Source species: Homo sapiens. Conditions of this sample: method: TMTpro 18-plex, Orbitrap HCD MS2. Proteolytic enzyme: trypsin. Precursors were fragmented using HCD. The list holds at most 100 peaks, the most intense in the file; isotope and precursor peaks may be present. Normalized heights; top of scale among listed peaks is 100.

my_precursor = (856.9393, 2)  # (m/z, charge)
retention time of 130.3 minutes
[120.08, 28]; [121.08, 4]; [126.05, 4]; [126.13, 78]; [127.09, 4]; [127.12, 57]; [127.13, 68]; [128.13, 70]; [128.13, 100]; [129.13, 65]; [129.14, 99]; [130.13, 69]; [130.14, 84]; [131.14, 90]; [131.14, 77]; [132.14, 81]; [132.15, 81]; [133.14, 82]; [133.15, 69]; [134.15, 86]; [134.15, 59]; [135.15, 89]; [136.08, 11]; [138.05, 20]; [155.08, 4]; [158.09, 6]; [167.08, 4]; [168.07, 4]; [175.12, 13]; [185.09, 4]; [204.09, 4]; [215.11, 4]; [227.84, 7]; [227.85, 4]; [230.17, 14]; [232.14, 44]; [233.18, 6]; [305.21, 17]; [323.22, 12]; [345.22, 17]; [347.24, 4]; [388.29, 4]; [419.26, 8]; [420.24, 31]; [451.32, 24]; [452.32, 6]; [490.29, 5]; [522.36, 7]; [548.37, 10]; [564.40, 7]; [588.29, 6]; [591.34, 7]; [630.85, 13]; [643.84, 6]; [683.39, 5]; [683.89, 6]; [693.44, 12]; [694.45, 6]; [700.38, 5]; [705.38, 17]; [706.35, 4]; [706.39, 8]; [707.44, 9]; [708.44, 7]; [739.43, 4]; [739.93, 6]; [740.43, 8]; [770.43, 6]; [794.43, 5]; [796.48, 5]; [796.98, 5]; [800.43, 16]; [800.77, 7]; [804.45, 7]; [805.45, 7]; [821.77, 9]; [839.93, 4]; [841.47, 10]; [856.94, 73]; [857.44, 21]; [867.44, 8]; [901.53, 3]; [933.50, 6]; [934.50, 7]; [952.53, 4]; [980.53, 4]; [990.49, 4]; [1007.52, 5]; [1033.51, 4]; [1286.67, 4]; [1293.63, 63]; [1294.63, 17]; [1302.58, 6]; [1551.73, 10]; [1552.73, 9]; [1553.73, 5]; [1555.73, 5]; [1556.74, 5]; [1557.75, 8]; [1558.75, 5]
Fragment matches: 126.13 [reporter ion], 127.12 [reporter ion], 127.13 [reporter ion], 128.13 [reporter ion], 128.13 [reporter ion], 129.13 [reporter ion], 129.14 [reporter ion], 130.13 [reporter ion], 130.14 [reporter ion], 131.14 [reporter ion], 131.14 [reporter ion], 132.14 [reporter ion], 132.15 [reporter ion], 133.14 [reporter ion], 133.15 [reporter ion], 134.15 [reporter ion], 134.15 [reporter ion], 135.15 [reporter ion], 136.08 [Imm-Y], 158.09 [y1-NH3], 175.12 [y1], 215.11 [y2-NH3], 232.14 [y2], 305.21 [whole tag], 345.22 [y3], 420.24 [b1], 588.29 [int PYGNR], 706.35 [y6], 856.94 [precursor++], 857.44 [precursor++ isotope], 990.49 [b6-NH3], 1007.52 [b6], 1033.51 [y9], 1293.63 [y11], 1294.63 [y11 isotope]
Call: (+304.21)-DPYGNRPLC(+47.98)IGR - 85%; or other - 15%
Modified residues: a TMTpro tag on the N-terminus and trioxidation on C9
Error: +0.2 ppm
Share of listed intensity explained: 78%
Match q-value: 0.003
Taxon: Homo sapiens
Neutral mass: 1711.864 Da
Residues the ladder does not order: P2-Y3, G4-R6, P7-C9